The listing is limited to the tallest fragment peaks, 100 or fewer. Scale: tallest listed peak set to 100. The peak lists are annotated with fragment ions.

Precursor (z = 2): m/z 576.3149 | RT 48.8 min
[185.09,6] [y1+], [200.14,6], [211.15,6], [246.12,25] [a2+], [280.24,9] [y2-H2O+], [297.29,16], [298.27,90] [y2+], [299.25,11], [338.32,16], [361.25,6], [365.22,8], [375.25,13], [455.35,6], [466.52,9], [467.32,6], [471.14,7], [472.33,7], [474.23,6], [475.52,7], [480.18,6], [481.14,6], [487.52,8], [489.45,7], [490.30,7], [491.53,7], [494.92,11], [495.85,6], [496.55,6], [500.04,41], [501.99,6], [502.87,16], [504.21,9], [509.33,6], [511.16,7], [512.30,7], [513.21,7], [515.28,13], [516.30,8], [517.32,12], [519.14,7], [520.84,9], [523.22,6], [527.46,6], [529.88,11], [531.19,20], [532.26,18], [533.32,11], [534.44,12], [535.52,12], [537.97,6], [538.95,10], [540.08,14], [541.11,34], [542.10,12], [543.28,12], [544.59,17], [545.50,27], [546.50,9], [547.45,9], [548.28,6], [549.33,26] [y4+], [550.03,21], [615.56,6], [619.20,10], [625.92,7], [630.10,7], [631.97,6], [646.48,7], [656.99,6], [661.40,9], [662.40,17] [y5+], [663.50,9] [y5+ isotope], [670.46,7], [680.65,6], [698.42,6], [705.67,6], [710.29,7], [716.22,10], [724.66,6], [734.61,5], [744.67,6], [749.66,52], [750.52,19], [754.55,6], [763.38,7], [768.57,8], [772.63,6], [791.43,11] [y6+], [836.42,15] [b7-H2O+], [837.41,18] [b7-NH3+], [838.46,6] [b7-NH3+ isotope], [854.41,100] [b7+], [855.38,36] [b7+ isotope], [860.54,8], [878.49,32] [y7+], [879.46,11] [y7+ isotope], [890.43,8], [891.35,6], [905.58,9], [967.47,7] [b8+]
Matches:
1) C(cam)ISELK(+8)DIR(+10)	0.99
Mods: carbamidomethylation on C1, a heavy SILAC label on K6 and a heavy SILAC label on R9
Calculated monoisotopic mass: 1150.6135 Da
Mass error: +1.5 ppm
Bond coverage: 6 of 8
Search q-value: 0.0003
Species: Homo sapiens
Observed mass: 1150.615 Da

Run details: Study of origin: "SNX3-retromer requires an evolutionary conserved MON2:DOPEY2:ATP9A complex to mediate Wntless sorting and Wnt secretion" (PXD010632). organism=Homo sapiens. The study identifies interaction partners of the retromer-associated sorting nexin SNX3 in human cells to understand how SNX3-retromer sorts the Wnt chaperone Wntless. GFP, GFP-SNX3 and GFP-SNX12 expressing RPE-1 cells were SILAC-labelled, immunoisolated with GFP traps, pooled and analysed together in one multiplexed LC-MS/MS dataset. The sample: strain: RPE-1; material: cell lysate; extract: GFP nanotrap immunoprecipitation; silac channels: GFP (light), GFP-SNX3 (medium), GFP-SNX12 (heavy). Proteolysis was carried out with trypsin. MS instrument: LTQ Orbitrap Velos | fragmentation: CID. Fragments were measured at unit resolution, so match them within 0.5 m/z.